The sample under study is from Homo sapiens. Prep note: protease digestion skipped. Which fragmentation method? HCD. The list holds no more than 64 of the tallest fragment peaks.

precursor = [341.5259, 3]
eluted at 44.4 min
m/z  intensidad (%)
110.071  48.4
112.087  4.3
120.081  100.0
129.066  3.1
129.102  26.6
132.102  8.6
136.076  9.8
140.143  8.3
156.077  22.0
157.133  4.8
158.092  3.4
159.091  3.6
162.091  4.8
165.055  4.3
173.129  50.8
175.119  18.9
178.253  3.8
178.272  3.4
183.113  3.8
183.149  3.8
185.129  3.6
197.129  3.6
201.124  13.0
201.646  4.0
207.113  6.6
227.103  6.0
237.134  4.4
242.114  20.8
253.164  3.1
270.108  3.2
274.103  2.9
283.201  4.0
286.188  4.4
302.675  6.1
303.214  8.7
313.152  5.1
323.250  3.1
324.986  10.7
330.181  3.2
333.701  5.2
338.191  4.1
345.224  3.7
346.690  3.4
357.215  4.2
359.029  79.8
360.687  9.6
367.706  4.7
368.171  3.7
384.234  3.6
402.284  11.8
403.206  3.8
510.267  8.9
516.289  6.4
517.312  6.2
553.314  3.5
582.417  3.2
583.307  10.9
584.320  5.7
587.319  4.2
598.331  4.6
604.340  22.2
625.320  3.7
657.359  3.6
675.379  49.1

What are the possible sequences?
#1 FSIASDVKR, probability 99%

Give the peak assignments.
imm R-NH3 112.087, imm F 120.081, y1-NH3 158.092, y1 175.119, y3(2+) 201.646, a2 207.113, int(ASD) 274.103, y2-NH3 286.188, y5(2+) 302.675, y2 303.214, b3-H2O 330.181, y6(2+) 338.191, y3 402.284, y4 517.312, y5-NH3 587.319, y5 604.340, y6-H2O 657.359, y6 675.379

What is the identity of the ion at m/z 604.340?
m/z 604.340 is y5: the last 5 residues (SDVKR), charge 1+.

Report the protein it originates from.
Ceramide synthase 2 (CERS2, Q96G23), residues 195 to 203.